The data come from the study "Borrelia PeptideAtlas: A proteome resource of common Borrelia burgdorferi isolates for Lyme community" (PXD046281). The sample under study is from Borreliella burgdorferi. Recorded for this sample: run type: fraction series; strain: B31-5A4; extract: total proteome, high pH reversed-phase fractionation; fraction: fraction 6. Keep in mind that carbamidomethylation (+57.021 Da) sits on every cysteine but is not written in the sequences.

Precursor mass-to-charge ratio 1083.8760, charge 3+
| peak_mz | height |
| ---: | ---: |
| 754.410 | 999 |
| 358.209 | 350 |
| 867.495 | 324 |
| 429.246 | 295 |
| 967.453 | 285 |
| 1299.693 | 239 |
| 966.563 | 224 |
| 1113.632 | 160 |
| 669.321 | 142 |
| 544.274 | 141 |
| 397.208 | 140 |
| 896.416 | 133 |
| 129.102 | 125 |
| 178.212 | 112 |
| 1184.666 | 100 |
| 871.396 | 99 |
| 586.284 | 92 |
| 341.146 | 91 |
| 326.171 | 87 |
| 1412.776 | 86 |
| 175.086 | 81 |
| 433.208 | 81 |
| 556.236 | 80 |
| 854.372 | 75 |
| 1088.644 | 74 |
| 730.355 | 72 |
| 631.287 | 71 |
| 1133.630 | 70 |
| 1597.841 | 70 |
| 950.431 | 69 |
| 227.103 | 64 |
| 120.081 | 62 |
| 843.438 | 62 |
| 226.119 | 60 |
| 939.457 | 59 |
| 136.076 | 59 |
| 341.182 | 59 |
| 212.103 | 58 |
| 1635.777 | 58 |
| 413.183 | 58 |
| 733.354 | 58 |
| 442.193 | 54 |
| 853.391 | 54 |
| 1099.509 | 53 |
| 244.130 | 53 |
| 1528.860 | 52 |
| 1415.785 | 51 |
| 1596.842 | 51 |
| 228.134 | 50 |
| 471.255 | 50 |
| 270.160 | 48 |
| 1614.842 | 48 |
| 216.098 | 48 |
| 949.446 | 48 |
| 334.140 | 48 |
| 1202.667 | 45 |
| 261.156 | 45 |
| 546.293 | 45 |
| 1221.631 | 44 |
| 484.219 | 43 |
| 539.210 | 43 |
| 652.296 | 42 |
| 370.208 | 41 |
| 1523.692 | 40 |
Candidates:
  DKNLDFYAPENTNLW[Oxidation]IDAFVIPIDAPNK [99%]
PTMs: oxidation on W15
Matched intensity: 80%
Bond coverage: 18 of 27
Measured neutral mass: 3248.606 Da
Order not fixed by the main ion series: D1-K2, N3-L4, P9-L14, P22-I23, N27-K28
Peak labels: 120.081 Imm-F, 129.102 y1-H2O, 136.076 Imm-Y, 212.103 internal-PN, 216.098 internal-NT, 226.119 b2-H2O, 227.103 b2-NH3, 228.134 internal-NL, 244.130 b2, 261.156 y2, 326.171 internal-PID, 334.140 internal-DAF, 341.146 b3-NH3, 341.182 y3-NH3, 358.209 y3, 397.208 internal-PIDA, 429.246 y4, 433.208 internal-DAFV, 442.193 internal-PENT, 471.255 b4, 544.274 y5, 556.236 internal-PENTN, 586.284 b5, 669.321 internal-PENTNL, 733.354 b6, 754.410 y7, 867.495 y8, 896.416 b7, 939.457 a8, 949.446 b8-H2O, 950.431 b8-NH3, 966.563 y9, 967.453 b8, 1113.632 y10, 1184.666 y11, 1299.693 y12, 1412.776 y13, 1596.842 y14-H2O, 1597.841 y14-NH3, 1614.842 y14, 1635.777 b14